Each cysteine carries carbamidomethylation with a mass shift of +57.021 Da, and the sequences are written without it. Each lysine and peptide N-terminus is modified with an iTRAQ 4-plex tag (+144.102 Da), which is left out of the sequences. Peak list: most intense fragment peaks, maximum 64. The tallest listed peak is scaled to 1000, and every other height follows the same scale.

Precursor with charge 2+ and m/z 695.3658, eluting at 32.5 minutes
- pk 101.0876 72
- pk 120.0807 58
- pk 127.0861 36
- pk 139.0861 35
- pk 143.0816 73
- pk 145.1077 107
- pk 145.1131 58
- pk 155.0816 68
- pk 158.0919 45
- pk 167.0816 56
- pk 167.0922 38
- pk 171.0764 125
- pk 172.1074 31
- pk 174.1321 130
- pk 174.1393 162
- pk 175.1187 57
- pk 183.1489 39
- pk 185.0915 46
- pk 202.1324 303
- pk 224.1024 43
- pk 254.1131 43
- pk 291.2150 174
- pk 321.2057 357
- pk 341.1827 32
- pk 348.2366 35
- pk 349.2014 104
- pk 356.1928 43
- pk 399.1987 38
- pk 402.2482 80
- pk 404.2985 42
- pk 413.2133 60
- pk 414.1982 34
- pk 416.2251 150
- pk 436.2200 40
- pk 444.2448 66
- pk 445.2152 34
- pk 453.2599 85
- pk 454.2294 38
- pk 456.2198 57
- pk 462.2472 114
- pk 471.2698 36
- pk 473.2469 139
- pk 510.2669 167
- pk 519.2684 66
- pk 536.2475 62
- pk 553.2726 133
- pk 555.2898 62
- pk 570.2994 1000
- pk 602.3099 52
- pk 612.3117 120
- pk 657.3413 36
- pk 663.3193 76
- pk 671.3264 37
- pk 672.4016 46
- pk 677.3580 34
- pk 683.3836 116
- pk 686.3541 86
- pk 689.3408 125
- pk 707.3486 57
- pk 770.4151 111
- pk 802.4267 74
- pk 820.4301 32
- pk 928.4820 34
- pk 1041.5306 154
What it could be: {"GFP(ox)GTSLPGPSGR": "fairly confident, 90%"}
Modified residues: oxidation on P3; Error: +0.0 ppm; Explained intensity: 66%; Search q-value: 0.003; Measured neutral mass: 1388.717 Da; Residues the ladder does not order: P10-G12
Assignments: 175.1187 = y1+ | 416.2251 = y4+ | 473.2469 = y5+ | 570.2994 = y6+ | 683.3836 = y7+ | 770.4151 = y8+ | 928.4820 = y10+ | 1041.5306 = y11+ | 202.1324 = b1+ | 349.2014 = b2+ | 462.2472 = b3+ | 519.2684 = b4+ | 707.3486 = b6+ | 820.4301 = b7+ | 158.0919 = y1-NH3+ | 399.1987 = y4-NH3+ | 456.2198 = y5-NH3+ | 553.2726 = y6-NH3+ | 602.3099 = b5-H2O+ | 689.3408 = b6-H2O+ | 802.4267 = b7-H2O+ | 321.2057 = a2+ | 686.3541 = p-H2O++ | 127.0861 = internal PG-CO | 143.0816 = internal P(ox)G-CO | 155.0816 = internal PG | 167.0816 = internal PS-H2O | 171.0764 = internal P(ox)G | 185.0915 = internal PS | 120.0807 = F immonium | 145.1077 = cleaved tag

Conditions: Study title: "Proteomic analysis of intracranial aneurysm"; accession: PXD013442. Sample source (organism): Homo sapiens. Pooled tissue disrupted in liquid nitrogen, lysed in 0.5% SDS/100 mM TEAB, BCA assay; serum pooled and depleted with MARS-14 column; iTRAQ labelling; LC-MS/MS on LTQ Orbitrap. Sample details: material: brain vessel tissue; groups in itraq mix: control and three intracranial aneurysm subgroups (pooled). The digest was prepared with trypsin. For these measurements the instrument was LTQ Orbitrap and fragmentation was done by HCD.